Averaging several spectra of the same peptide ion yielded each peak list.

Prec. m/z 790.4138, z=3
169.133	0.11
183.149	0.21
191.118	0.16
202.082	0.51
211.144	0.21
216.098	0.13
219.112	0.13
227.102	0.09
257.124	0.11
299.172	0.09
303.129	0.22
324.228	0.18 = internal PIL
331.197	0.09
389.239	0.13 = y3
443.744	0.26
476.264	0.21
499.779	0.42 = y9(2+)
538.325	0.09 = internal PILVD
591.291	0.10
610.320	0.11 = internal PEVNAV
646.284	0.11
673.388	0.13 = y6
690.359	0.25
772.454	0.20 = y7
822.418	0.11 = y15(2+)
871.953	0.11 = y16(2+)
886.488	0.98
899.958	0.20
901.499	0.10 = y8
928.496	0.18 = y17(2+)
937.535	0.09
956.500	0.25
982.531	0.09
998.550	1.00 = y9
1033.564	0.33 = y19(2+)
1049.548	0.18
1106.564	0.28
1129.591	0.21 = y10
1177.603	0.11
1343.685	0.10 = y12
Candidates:
1. SN[Deamidated]TPILVDGKDVMPEVNAVLEK [almost certain]
Modified residues: deamidation on N2
Chemical formula: C103H173N25O36S
Calculated monoisotopic mass: 2368.2196 Da
Explained intensity: 40%
Cleavages seen: 11 of 21
Taxon: Escherichia coli

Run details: The sample originates from Escherichia coli. For these spectra the fragmentation method was HCD.